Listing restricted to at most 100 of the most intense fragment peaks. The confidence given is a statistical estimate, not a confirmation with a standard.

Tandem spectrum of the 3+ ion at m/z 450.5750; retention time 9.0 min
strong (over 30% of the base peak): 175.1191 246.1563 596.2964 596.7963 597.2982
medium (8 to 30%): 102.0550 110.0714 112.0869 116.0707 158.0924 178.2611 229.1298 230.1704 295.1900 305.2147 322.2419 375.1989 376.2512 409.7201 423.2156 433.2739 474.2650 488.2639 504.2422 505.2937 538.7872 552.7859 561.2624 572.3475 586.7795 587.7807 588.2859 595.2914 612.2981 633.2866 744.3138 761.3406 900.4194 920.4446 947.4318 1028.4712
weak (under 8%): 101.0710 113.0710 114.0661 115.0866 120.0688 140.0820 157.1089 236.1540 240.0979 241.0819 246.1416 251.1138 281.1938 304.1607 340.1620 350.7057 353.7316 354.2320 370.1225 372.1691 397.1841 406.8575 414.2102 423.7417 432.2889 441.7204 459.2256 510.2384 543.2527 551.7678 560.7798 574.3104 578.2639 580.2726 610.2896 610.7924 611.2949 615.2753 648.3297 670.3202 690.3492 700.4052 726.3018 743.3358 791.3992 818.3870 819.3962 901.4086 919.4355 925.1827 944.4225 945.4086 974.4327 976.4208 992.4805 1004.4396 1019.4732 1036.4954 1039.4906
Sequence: (+304.21)-QRQEEEAR, 0.99
Formula: C48[13C]7H93N17[15N]2O20 | Monoisotopic mass: 1348.7020 Da | Precursor mass error: +0.9 ppm | Intensity explained: 41% | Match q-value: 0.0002 | Source protein: 26S proteasome non-ATPase regulatory subunit 4 (Psmd4, O35226) | Measured neutral mass: 1348.703 Da
Assignments:
101.0710	Q immonium
102.0550	E immonium
112.0869	R-NH3 immonium
157.1089	y1-H2O
158.0924	y1-NH3
175.1191	y1
229.1298	y2-NH3
246.1563	y2
295.1900	b2(2+)
305.2147	cleaved tag
350.7057	b3-NH3(2+)
372.1691	y6-H2O(2+)
375.1989	y3
414.2102	int. RQE
423.7417	b4(2+)
433.2739	b1
459.2256	y7(2+)
488.2639	b5(2+)
504.2422	y4
543.2527	int. RQEE
552.7859	b6(2+)
572.3475	b2-NH3
615.2753	y5-H2O
633.2866	y5
700.4052	b3-NH3
743.3358	y6-H2O
744.3138	y6-NH3
761.3406	y6
900.4194	y7-NH3

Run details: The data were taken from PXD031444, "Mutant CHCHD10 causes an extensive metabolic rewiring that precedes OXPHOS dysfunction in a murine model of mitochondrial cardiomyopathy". The sample was obtained from Mus musculus. The sample: material: heart. Protease for the digest: trypsin. Note that the data were acquired on Orbitrap Fusion Lumos with HCD fragmentation.